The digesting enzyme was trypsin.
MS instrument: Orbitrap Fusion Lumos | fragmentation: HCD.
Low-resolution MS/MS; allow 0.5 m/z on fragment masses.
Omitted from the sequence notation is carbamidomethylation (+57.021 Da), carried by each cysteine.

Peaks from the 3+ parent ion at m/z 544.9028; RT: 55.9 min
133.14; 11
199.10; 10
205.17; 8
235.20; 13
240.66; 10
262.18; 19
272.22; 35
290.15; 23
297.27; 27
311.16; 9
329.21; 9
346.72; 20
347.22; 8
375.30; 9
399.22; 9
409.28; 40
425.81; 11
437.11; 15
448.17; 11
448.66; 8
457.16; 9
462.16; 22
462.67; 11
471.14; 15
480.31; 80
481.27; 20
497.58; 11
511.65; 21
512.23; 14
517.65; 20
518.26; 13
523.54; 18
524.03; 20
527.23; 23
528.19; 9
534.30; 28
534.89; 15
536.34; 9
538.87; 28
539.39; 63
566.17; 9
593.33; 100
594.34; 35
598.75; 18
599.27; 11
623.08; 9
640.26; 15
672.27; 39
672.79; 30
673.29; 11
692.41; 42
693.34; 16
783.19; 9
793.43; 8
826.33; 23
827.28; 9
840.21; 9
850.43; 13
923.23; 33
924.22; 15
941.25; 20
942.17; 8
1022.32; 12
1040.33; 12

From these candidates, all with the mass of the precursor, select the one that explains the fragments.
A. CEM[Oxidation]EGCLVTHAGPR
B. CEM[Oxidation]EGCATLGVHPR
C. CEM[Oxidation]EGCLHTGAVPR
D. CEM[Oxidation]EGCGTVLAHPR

D fits best. b and y ions that find a matching peak: 12 for A, 13 for B, 12 for C and 23 for D.

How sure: 99%
Annotation: a1 (133.14); y3++ (205.17); y4++ (240.66); a2 (262.18); y2 (272.22); b2 (290.15); y5++ (297.27); y6++ (346.72); y3 (409.28); y8++ (425.81); b3 (437.11); b8++ (471.14); y4 (480.31); y4 isotope (481.27); y10++ (534.30); b4 (566.17); y5 (593.33); y5 isotope (594.34); y11++ (598.75); y12++ (672.27); y6 (692.41); y6 isotope (693.34); b6 (783.19); y7 (793.43); b7 (840.21); y8 (850.43); b8 (941.25); b8 isotope (942.17); b9-H2O (1022.32); b9 (1040.33)